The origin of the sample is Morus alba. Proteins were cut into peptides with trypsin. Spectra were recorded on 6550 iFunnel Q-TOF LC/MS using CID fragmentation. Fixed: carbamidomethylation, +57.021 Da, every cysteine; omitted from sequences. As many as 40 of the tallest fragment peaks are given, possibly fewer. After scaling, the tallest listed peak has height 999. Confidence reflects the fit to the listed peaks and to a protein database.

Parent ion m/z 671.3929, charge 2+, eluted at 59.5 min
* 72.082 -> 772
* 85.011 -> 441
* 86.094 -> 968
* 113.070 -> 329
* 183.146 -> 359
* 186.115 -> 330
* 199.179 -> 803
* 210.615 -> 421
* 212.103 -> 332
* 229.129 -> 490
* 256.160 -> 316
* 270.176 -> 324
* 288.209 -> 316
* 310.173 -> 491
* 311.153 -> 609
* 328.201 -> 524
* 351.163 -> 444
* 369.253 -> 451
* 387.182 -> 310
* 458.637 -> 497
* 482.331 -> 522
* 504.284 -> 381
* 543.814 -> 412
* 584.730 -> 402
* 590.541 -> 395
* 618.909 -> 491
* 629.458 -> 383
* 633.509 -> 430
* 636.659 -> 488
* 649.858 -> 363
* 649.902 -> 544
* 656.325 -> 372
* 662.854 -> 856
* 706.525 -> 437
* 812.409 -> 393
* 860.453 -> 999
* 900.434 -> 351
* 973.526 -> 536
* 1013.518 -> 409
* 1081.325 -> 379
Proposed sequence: none found